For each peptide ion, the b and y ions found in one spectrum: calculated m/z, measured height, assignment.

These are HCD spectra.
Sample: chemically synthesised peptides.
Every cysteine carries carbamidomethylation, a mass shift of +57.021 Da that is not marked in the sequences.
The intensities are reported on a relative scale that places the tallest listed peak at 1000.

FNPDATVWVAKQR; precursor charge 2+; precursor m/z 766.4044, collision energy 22
175.119 <20> (y1+)
262.119 <100> (b2+)
303.178 <10> (y2+)
431.272 <30> (y3+)
502.310 <50> (y4+)
529.809 <50> (y9++)
545.235 <30> (b5+)
601.378 <40> (y5+)
635.849 <1000> (y11++)
646.283 <10> (b6+)
692.870 <50> (y12++)
745.352 <50> (b7+)
787.457 <170> (y6+)
886.526 <50> (y7+)
987.573 <70> (y8+)
1030.499 <30> (b9+)
1058.611 <50> (y9+)
1270.690 <120> (y11+)

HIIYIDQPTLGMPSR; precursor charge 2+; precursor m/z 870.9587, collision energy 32
175.119 <40> (y1+)
251.150 <840> (b2+)
262.151 <10> (y2+)
359.204 <100> (y3+)
364.234 <330> (b3+)
490.244 <30> (y4+)
527.298 <180> (b4+)
547.266 <70> (y5+)
640.382 <50> (b5+)
660.350 <40> (y6+)
755.409 <70> (b6+)
761.397 <20> (y7+)
858.450 <360> (y8+)
883.467 <40> (b7+)
986.509 <610> (y9+)
1101.536 <380> (y10+)
1214.620 <270> (y11+)
1251.673 <10> (b11+)
1377.683 <560> (y12+)
1382.714 <20> (b12+)
1490.767 <1000> (y13+)
1603.851 <130> (y14+)

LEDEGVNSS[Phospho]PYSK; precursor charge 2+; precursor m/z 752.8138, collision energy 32
147.113 <210> (y1+)
234.145 <420> (y2+)
243.134 <680> (b2+)
358.161 <450> (b3+)
397.208 <80> (y3+)
487.203 <70> (b4+)
494.261 <1000> (y4+)
544.225 <50> (b5+)
643.293 <90> (b6+)
661.259 <110> (y5+)
748.291 <130> (y6+)
757.336 <50> (b7+)
862.334 <500> (y7+)
961.403 <120> (y8+)
1018.424 <450> (y9+)
1262.494 <320> (y11+)

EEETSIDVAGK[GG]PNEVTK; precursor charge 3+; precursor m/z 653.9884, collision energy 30
147.113 <120> (y1+)
248.160 <80> (y2+)
259.092 <100> (b2+)
344.187 <80> (y6++)
347.229 <30> (y3+)
388.135 <30> (b3+)
465.256 <70> (y7++)
476.271 <20> (y4+)
493.767 <90> (y8++)
529.285 <140> (y9++)
578.820 <90> (y10++)
636.333 <170> (y11++)
687.367 <1000> (y6+)
692.875 <70> (y12++)
736.391 <150> (y13++)
786.915 <90> (y14++)
804.326 <30> (b7+)
851.436 <70> (y15++)
929.505 <80> (y7+)
986.527 <380> (y8+)
1057.564 <320> (y9+)
1156.632 <60> (y10+)
1271.659 <90> (y11+)

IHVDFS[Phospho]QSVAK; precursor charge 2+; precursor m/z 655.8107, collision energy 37
147.113 <230> (y1+)
218.150 <280> (y2+)
251.150 <1000> (b2+)
317.218 <90> (y3+)
350.219 <210> (b3+)
404.250 <130> (y4+)
465.246 <80> (b4+)
532.309 <80> (y5+)
599.269 <20> (y10++)
612.314 <40> (b5+)
699.307 <40> (y6+)
961.403 <40> (y8+)
1060.471 <40> (y9+)

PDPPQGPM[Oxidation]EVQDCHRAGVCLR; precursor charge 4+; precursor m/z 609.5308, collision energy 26
175.119 <21> (y1+)
213.087 <247> (b2+)
310.140 <41> (b3+)
407.193 <21> (b4+)
416.235 <21> (y7++)
457.884 <21> (y11+++)
484.764 <21> (y8++)
490.907 <41> (y12+++)
535.251 <155> (b5+)
564.779 <103> (y9++)
592.273 <134> (b6+)
615.284 <237> (y15+++)
622.293 <196> (y10++)
634.291 <258> (y16+++)
675.361 <21> (y6+)
676.977 <21> (y17+++)
686.322 <567> (y11++)
689.325 <21> (b7+)
709.328 <227> (y18+++)
735.856 <186> (y12++)
741.679 <1000> (y19+++)
754.335 <21> (b20+++)
780.021 <31> (y20+++)
800.378 <268> (y13++)
873.895 <62> (y14++)
922.422 <21> (y15++)
950.932 <52> (y16++)
965.403 <52> (b9+)
1063.488 <31> (y18++)
1064.472 <10> (b10+)

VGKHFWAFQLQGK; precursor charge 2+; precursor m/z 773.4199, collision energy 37
147.113 <410> (y1+)
204.134 <1000> (y2+)
285.192 <180> (b3+)
332.193 <570> (y3+)
413.722 <50> (b7++)
422.251 <80> (b4+)
445.277 <530> (y4+)
487.256 <70> (b8++)
569.319 <370> (b5+)
573.336 <180> (y5+)
631.327 <80> (y10++)
720.404 <320> (y6+)
755.399 <320> (b6+)
791.441 <280> (y7+)
826.436 <340> (b7+)
973.504 <180> (b8+)
977.520 <520> (y8+)
1101.563 <240> (b9+)
1124.589 <330> (y9+)
1214.647 <160> (b10+)
1261.648 <150> (y10+)

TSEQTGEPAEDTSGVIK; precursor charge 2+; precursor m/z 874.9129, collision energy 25
147.113 <30> (y1+)
189.087 <20> (b2+)
260.197 <50> (y2+)
318.130 <30> (b3+)
416.287 <20> (y4+)
446.188 <110> (b4+)
503.319 <20> (y5+)
508.767 <30> (y10++)
547.236 <90> (b5+)
604.257 <30> (b6+)
604.366 <40> (y6+)
716.352 <70> (y14++)
719.393 <50> (y7+)
733.300 <220> (b7+)
780.873 <40> (y15++)
848.436 <40> (y8+)
901.390 <10> (b9+)
919.473 <20> (y9+)
1016.526 <1000> (y10+)
1030.432 <10> (b10+)
1145.568 <70> (y11+)
1202.590 <270> (y12+)
1303.638 <190> (y13+)
1431.696 <20> (y14+)
1489.629 <10> (b15+)

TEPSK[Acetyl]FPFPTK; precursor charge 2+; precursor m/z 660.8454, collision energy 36
147.113 <170> (y1+)
231.098 <290> (b2+)
248.160 <140> (y2+)
345.213 <1000> (y3+)
492.282 <100> (y4+)
497.274 <10> (y8++)
545.800 <440> (y9++)
589.334 <750> (y5+)
736.403 <360> (y6+)
906.508 <170> (y7+)
993.540 <400> (y8+)
1090.593 <460> (y9+)

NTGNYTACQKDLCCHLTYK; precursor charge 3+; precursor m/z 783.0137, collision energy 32
147.113 <360> (y1+)
216.098 <1000> (b2+)
273.119 <200> (b3+)
310.176 <360> (y2+)
387.162 <120> (b4+)
411.224 <790> (y3+)
491.218 <80> (y7++)
524.308 <270> (y4+)
547.760 <80> (y8++)
550.226 <70> (b5+)
661.367 <220> (y5+)
813.365 <480> (y12++)
821.397 <220> (y6+)
848.884 <680> (y13++)
899.408 <790> (y14++)
980.939 <530> (y15++)
981.428 <680> (y7+)
1037.961 <260> (y16++)
1066.472 <600> (y17++)
1094.512 <400> (y8+)
1209.539 <580> (y9+)
1337.634 <390> (y10+)
1465.693 <100> (y11+)
1625.723 <110> (y12+)

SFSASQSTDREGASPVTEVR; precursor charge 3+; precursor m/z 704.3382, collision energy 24
235.108 <160> (b2+)
274.187 <20> (y2+)
322.140 <50> (b3+)
350.703 <80> (y6++)
394.219 <50> (y7++)
480.209 <20> (b5+)
504.278 <20> (y4+)
600.820 <20> (y11++)
658.334 <50> (y12++)
662.792 <20> (b13++)
700.399 <170> (y6+)
706.308 <20> (b14++)
708.857 <90> (y13++)
752.374 <220> (y14++)
787.431 <60> (y7+)
816.403 <170> (y15++)
859.919 <500> (y16++)
895.437 <260> (y17++)
915.489 <20> (y9+)
938.953 <1000> (y18++)
1411.608 <10> (b14+)

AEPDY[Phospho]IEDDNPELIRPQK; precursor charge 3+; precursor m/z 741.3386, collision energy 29
147.113 <136> (y1+)
201.087 <318> (b2+)
372.224 <182> (y3+)
490.798 <909> (y8++)
528.325 <318> (y4+)
547.819 <182> (y9++)
605.333 <91> (y10++)
641.409 <318> (y5+)
662.846 <45> (y11++)
727.368 <227> (y12++)
754.493 <454> (y6+)
783.910 <182> (y13++)
883.536 <182> (y7+)
905.425 <182> (y14++)
962.938 <227> (y15++)
980.589 <273> (y8+)
1011.464 <1000> (y16++)
1094.632 <91> (y9+)
1209.659 <45> (y10+)